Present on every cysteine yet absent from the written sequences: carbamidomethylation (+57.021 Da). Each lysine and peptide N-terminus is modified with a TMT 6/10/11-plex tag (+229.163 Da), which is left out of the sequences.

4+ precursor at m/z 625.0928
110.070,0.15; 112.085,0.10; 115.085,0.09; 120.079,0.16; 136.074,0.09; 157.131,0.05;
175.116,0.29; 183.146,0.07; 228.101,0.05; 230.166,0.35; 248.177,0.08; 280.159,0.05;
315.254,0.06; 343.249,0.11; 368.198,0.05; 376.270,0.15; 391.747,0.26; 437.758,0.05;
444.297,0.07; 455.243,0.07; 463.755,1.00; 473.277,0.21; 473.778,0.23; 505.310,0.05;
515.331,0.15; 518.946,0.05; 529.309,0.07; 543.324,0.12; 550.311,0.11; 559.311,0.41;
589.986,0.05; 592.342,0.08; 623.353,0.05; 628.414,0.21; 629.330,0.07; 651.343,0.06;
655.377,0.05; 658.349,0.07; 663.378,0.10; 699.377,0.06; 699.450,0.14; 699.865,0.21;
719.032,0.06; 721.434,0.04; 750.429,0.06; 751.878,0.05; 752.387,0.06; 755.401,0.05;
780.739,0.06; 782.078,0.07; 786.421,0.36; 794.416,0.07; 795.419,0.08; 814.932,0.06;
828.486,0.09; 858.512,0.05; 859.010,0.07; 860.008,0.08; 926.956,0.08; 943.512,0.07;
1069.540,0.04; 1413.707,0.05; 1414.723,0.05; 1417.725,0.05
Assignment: LTALAEDRPLFDGPGRPSVTR (0.99)
Mods: only the fixed ones
Matched intensity: 60%
Backbone bonds with an ion: 14 of 20
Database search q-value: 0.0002
Species: Mus musculus
Neutral mass: 2496.342 Da
Interpreted peaks: 112.09 -> immonium R-NH3; 120.08 -> immonium F; 175.12 -> y1+; 230.17 -> whole tag; 280.16 -> y5++; 315.25 -> a1+; 343.25 -> b1+; 368.20 -> int(GPGR); 444.30 -> b2+; 455.24 -> y9-NH3++; 463.76 -> y9++; 515.33 -> b3+; 518.95 -> y14+++; 550.31 -> b8++; 559.31 -> y5+; 628.41 -> b4+; 651.34 -> y12++; 655.38 -> b10++; 699.45 -> b5+; 699.87 -> y13++; 719.03 -> y20+++; 755.40 -> y7-NH3+; 786.42 -> b12++; 814.93 -> b13++; 828.49 -> b6+; 926.96 -> y17-NH3++; 943.51 -> b7+; 1069.54 -> y20-NH3++

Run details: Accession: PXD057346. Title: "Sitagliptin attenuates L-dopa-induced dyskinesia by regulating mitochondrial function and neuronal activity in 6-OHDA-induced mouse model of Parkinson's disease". Organism(s): Mus musculus. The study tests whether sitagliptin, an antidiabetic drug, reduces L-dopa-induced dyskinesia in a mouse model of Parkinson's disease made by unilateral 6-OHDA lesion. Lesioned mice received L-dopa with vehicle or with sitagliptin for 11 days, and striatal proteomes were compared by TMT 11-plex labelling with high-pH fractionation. Striatal proteins digested on S-Trap with trypsin/LysC, TMT 11-plex labelled, pooled, high-pH reversed-phase fractionated into 24 fractions; nanoLC on C18 with Orbitrap Exploris 240 plus FAIMS Pro (CV -45/-60), HCD MS/MS. Sample details: run type: fraction series; material: striatum; mixed conditions: vehicle + L-dopa and sitagliptin + L-dopa; fraction: fraction 09. Proteolysis was carried out with trypsin. The spectra come from Orbitrap Exploris 240, and fragmentation was by HCD.